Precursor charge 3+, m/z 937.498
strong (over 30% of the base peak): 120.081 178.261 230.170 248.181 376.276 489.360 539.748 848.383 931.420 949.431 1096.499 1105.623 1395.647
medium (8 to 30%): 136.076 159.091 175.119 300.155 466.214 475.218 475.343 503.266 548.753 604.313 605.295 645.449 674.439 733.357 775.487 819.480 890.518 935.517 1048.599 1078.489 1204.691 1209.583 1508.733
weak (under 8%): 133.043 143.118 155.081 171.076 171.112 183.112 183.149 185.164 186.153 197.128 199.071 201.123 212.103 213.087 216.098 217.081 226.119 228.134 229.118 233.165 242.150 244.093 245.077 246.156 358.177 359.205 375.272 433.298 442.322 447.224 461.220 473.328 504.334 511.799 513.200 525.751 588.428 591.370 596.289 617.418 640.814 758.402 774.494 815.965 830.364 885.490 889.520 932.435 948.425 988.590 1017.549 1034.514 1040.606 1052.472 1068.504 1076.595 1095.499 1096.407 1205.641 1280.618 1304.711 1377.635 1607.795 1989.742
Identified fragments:
376.276 → y1
475.343 → y2
588.428 → y3
645.449 → y4
774.494 → y5
889.520 → y6
988.590 → y7
591.370 → b3
819.480 → b5
890.518 → b6
1076.595 → b7
1205.641 → b8
1304.711 → b9
1048.599 → a7
120.081 → Imm-F
159.091 → Imm-W
230.170 → tag ion
Best match: [TMT6plex]-ITFLDAWEVM[Oxidation]EELVDEGLVK[TMT6plex]
Posterior probability: 90%
Other candidates: n/a
PTMs: a TMT 6/10/11-plex tag on the N-terminus, oxidation on M10 and a TMT 6/10/11-plex tag on K20; Formula: C123[13C]8H206N24[15N]2O39S; Share of listed intensity explained: 23%; Bond coverage: 13 of 19; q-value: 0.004; Protein match: Aldose reductase-related protein 2 (AKR1B8, O08782); Position in protein: 136-155; Species: Cricetulus griseus; Precursor neutral mass: 2809.472 Da; Stretches of unproven order: I1-F3, L4-D5, M10-L13

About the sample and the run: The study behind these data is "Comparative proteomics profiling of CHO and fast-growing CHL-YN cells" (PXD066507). The origin of the sample is Cricetulus griseus. The sample: tmt channels: CHO-K1-IgG cells, CHL-YN-IgG cells, lung tissue (triplicates); fraction: 12. The enzyme used for digestion was trypsin. The mass spectrometer used was Orbitrap Fusion Lumos, with HCD as the fragmentation method.